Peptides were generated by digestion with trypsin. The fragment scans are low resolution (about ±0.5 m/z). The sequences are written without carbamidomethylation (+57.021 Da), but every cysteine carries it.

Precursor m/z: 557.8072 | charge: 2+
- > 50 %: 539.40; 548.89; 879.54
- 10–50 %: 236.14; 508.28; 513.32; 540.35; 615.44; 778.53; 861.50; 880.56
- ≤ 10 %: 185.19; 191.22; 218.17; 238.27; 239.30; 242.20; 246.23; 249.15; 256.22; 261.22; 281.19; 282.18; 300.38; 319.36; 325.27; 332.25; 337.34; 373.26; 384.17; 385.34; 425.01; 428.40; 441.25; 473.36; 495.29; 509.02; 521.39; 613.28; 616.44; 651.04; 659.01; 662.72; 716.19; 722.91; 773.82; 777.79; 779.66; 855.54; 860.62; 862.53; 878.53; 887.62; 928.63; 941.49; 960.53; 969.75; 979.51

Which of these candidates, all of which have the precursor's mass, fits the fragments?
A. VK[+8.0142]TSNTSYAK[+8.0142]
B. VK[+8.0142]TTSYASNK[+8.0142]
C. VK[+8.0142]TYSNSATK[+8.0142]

C
b and y ions that find a matching peak: 6 for A, 6 for B and 8 for C.

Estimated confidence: 99%
Assigned peaks: 236.14 = b2 | 256.22 = y2 | 319.36 = b3-H2O | 337.34 = b3 | 508.28 = y9++ | 548.89 = parent-H2O++ | 615.44 = y6 | 616.44 = y6 M+1 | 778.53 = y7 | 779.66 = y7 M+1 | 861.50 = y8-H2O | 879.54 = y8 | 880.56 = y8 M+1 | 960.53 = b9